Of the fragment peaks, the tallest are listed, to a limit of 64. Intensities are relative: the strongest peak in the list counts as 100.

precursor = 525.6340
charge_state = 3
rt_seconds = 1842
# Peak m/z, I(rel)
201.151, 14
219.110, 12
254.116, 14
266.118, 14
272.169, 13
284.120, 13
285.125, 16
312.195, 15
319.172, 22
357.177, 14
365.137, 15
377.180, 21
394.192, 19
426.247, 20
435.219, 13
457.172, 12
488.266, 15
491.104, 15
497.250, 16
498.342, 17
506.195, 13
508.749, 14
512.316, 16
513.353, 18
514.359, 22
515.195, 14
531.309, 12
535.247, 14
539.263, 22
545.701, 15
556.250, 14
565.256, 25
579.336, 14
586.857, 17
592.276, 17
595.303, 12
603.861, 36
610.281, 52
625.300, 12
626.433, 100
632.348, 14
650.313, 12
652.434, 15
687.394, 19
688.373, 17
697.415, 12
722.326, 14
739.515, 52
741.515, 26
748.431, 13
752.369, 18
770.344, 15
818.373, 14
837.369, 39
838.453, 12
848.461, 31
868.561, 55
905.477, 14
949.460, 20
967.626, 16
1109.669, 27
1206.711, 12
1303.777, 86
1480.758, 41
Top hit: PSSPPSGPEILIRPK
ID confidence: 99%
Formula: C71H119N19O21; Error: -1.7 ppm; Share of listed intensity explained: 41%; Bonds covered: 8 of 14; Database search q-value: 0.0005; Organism: Caulobacter vibrioides; Residues the ladder does not order: P1-S3, S6-G7, I12-K15
Fragment assignments:
y4	513.353
y5	626.433
y6	739.515
y7	868.561
y10	1109.669
y11	1206.711
y11^2	603.861
y12	1303.777
b7	610.281
b10	949.460
y13-17^2	687.394
b3-18	254.116
b6-18	535.247
b7-18	592.276
b9-18	818.373
internal PPSGPE	565.256

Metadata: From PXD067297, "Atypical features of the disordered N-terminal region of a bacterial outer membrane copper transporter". Material from Caulobacter vibrioides NA1000 was analysed. The sample: strain: NA1000; medium: PYE. Proteins were digested with trypsin. The instrument in this experiment was timsTOF Pro.